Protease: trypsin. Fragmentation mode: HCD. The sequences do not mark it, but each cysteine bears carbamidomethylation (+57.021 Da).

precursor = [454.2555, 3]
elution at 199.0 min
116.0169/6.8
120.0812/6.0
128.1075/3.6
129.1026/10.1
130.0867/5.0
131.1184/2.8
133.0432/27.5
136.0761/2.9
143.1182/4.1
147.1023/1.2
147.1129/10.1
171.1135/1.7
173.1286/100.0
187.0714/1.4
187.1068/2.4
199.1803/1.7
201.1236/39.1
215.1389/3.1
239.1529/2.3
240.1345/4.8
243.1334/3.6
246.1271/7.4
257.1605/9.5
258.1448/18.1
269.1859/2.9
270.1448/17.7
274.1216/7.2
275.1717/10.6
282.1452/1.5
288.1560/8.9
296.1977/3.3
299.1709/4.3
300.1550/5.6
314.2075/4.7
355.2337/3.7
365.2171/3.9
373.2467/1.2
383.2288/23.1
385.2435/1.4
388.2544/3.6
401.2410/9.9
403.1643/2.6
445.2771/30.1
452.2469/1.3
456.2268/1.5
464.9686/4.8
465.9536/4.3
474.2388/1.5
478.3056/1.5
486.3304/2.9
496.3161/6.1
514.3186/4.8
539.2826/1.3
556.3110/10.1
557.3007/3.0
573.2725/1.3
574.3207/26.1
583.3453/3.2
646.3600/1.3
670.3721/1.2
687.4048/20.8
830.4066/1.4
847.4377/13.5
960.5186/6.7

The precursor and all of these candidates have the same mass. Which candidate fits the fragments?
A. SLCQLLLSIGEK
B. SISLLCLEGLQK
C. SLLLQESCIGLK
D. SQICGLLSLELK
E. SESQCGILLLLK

B, which is SISLLCLEGLQK. Matched b and y ions per candidate: 2 for A, 12 for B, 3 for C, 1 for D and 1 for E.

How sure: almost certain, 99%
Ions assigned:
y1-H2O 129.10
y1-NH3 130.09
imm. C(cam) 133.04
int GL-CO 143.12
y1 147.11
int GL 171.11
a2 173.13
int EG 187.07
b2 201.12
int LE-CO 215.14
int LE 243.13
int LC-CO 246.13
y2-H2O 257.16
y2-NH3 258.14
b3-H2O 270.14
int LC 274.12
y2 275.17
int LEG-H2O 282.15
b3 288.16
int ISL-H2O 296.20
int GLQ 299.17
int LEG 300.16
int ISL 314.21
a4 373.25
b4-H2O 383.23
y3 388.25
b4 401.24
int CLE 403.16
y4 445.28
int SLLC 474.24
a5 486.33
b5-H2O 496.32
b5 514.32
y5-H2O 556.31
y5 574.32
y6-NH3 670.37
y6 687.40
y7-NH3 830.41
y7 847.44
y8 960.52